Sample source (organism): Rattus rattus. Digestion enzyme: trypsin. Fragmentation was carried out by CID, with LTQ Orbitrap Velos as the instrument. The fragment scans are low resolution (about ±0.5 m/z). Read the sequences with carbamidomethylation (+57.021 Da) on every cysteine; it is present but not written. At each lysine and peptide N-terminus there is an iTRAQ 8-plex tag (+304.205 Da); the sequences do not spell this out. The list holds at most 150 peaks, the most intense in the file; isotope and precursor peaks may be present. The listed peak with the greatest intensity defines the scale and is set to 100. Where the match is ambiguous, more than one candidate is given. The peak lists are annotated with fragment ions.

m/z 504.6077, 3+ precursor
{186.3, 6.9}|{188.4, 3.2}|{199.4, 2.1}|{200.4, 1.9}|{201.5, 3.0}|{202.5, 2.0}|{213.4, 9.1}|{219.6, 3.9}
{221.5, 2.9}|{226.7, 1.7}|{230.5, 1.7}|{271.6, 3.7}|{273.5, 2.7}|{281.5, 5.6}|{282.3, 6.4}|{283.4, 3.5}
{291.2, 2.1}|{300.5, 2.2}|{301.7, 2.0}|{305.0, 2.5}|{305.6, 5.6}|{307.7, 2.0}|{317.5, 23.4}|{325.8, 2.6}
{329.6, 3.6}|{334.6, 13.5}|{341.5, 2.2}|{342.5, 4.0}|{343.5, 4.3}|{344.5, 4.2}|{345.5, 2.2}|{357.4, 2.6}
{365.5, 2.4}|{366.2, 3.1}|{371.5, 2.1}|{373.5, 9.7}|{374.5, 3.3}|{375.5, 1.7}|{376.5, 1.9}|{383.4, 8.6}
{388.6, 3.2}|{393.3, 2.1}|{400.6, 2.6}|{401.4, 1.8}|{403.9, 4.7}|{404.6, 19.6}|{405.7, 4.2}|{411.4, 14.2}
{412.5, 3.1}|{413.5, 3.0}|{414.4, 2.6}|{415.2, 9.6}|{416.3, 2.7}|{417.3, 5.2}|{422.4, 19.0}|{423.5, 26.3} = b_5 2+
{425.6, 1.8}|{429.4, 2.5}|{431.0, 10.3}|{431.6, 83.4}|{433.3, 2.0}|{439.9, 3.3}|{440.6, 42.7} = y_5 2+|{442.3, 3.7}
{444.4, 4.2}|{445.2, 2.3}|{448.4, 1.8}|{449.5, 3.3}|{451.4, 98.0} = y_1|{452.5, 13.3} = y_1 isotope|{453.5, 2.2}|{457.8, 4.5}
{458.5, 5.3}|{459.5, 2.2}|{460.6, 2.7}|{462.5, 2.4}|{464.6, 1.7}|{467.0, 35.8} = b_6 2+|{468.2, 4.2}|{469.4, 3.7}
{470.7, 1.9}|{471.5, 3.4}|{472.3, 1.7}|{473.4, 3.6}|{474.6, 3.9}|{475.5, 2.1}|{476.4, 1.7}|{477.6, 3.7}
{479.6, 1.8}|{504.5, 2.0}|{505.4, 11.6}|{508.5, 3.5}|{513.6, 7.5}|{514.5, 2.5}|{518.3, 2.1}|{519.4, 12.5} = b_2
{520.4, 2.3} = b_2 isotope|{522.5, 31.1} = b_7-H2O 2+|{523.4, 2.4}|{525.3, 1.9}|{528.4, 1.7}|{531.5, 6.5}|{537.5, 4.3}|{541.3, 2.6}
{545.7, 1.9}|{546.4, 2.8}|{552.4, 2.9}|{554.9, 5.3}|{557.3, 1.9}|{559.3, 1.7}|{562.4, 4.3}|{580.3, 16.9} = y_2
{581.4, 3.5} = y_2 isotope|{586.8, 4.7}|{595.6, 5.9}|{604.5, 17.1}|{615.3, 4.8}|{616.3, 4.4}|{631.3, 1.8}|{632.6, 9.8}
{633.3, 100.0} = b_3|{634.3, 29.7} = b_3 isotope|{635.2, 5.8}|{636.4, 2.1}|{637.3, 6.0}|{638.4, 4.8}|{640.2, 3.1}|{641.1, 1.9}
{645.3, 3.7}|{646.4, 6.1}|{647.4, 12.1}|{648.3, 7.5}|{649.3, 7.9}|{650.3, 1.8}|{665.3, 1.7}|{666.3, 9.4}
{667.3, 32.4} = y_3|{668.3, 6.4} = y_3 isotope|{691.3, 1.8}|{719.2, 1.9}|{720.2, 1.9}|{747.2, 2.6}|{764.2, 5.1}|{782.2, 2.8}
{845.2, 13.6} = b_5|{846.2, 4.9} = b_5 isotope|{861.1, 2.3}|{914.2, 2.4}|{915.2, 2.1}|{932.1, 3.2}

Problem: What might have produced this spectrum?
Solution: VDNPDSEK (confident)